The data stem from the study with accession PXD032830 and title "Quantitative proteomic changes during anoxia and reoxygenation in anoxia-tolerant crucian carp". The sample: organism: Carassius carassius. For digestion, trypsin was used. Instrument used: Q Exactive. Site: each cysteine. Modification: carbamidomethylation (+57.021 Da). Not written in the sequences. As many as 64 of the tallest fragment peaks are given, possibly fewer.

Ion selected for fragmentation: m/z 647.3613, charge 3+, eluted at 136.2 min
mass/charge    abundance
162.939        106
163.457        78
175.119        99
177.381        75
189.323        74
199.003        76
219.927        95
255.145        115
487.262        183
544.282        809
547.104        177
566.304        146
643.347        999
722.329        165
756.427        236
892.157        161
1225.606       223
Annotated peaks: y1 = 175.119 | y4 = 487.262 | y5 = 544.282 | y6 = 643.347 | y7 = 756.427 | y2-17 = 255.145
Candidate sequences:
1) ITGIEESDLLLLVGTNPR [very likely, 90%]
Mods: none | Elemental formula: C85H146N22O29 | Calculated mass: 1939.0626 Da | Mass error: -0.3 ppm | Cleavages seen: 5 of 17 | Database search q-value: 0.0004 | Neutral mass: 1939.062 Da